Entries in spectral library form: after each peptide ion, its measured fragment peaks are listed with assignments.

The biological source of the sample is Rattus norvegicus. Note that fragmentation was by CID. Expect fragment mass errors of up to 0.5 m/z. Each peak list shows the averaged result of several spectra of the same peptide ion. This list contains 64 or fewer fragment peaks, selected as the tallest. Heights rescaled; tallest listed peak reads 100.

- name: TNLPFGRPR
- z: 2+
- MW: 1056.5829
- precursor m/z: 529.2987
# Peak m/z	INTENSITY	ion
175.2	6.5	y1
216.1	43.0	b2
217.1	5.8
272.2	20.5	y2
273.3	3.9
329.3	10.1	b3
356.7	11.9
357.5	6.2
365.4	98.2	y6(2+)
366.4	9.8
413.2	13.0
414.0	9.6
422.0	57.4	y7(2+)
423.1	20.0
435.5	13.8
436.4	7.3
458.3	4.7
468.4	9.0
470.5	5.6
471.4	4.5
479.1	9.6
484.4	9.9
485.2	14.4	y4
486.3	4.0	y4 isotope
496.1	4.8
498.6	6.5
499.1	5.8
499.7	4.0
507.5	100.0
508.5	29.9
509.0	4.0
510.6	5.9
511.6	7.7
513.1	7.9
513.6	9.1
515.7	7.7
516.6	8.0
517.7	7.0
519.2	21.2
520.1	36.1	parent-H2O(2+)
521.1	44.2
522.2	9.2
572.4	4.4
573.4	10.4	b5
615.5	9.8
616.4	4.3
632.4	8.6	y5
669.4	11.2
670.4	6.3
687.5	6.3
711.6	7.4
712.4	70.8	y6-NH3
713.5	26.0	y6-NH3 isotope
714.4	5.4
729.4	60.8	y6
730.5	23.0	y6 isotope
731.6	6.0
786.5	15.9	b7
787.5	6.5	b7 isotope
825.4	6.2	y7-NH3
827.6	3.9
883.5	4.7	b8
901.6	8.5
902.6	4.5
//
Posterior probability: 99%

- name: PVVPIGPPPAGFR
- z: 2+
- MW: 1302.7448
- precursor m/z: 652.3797
# Peak m/z	INTENSITY	ion
197.1	6.6	b2
251.0	1.2
296.3	16.1	b3
297.1	2.3
393.3	1.5
461.6	1.7
478.0	1.2
496.0	2.2
498.1	1.1
505.0	63.1	y10(2+)
506.2	7.9
507.3	1.6
524.4	1.4
535.4	2.1	a6
547.4	1.4
554.6	34.7	y11(2+)
555.4	3.1
560.7	1.4
563.4	21.6	b6
564.4	5.6	b6 isotope
565.4	1.2
586.8	1.2
593.5	1.5
595.4	2.5
602.0	1.2
603.6	1.2
607.3	1.5
609.0	1.5
610.2	1.8
615.8	2.1
617.6	1.6
620.5	3.6
621.5	2.1
622.5	2.0
625.6	1.8
629.7	7.9
631.8	1.4
633.5	2.8
634.2	2.8
635.2	2.3
636.8	3.7
637.6	3.4
640.8	2.2
642.4	4.4	b7-H2O
643.1	4.7
644.1	3.8
741.4	33.0	y7
742.5	12.0	y7 isotope
743.5	1.7
746.7	1.6
761.7	2.0
770.4	1.6
794.5	1.3
798.4	22.4	y8
799.4	9.3	y8 isotope
800.5	1.4
892.0	1.2
911.5	2.6	y9
912.4	1.5	y9 isotope
1008.5	100.0	y10
1009.5	50.2	y10 isotope
1010.5	7.6
1107.7	4.1	y11
1108.6	2.8	y11 isotope
//
Posterior probability: 99%

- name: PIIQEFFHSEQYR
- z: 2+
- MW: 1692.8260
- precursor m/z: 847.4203
# Peak m/z	INTENSITY	ion
466.3	18.5	y3
581.3	12.4	b5
595.3	18.0	y4
677.1	24.5
678.0	13.6
682.3	77.1	y5
683.4	26.0	y5 isotope
685.9	8.4	y10(2+)
728.3	14.2	b6
733.4	14.9
742.6	100.0	y11(2+)
743.5	19.6
793.5	9.0
799.1	11.8	y12(2+)
801.3	9.0
802.4	8.8
803.2	11.2
804.3	10.2
811.7	11.7
819.4	91.7	y6
820.4	39.6	y6 isotope
821.5	39.9
826.2	11.9
828.7	14.0
829.6	26.2
830.3	23.1
831.5	8.5
834.9	7.7
838.4	41.5	parent-H2O(2+)
839.1	25.2
875.4	8.0	b7
888.7	32.7
917.7	11.8
924.1	33.5
960.9	16.4
961.7	16.5
962.8	11.9
966.5	67.4	y7
967.4	29.7	y7 isotope
968.5	8.2
1005.6	36.5
1012.5	40.4	b8
1013.4	18.3	b8 isotope
1018.3	8.2
1097.5	8.6
1099.5	9.6	b9
1106.7	23.1
1113.5	61.9	y8
1114.5	33.7	y8 isotope
1115.5	10.2
1133.0	9.7
1164.2	37.3
1176.2	11.3
1228.5	14.7	b10
1229.5	7.8	b10 isotope
1242.5	37.7	y9
1243.6	25.7	y9 isotope
1353.5	9.1
1356.6	8.6	b11
1370.5	24.5	y10
1371.6	15.6	y10 isotope
1483.6	8.3	y11
1484.7	7.9	y11 isotope
1519.6	8.3	b12
//
Posterior probability: 99%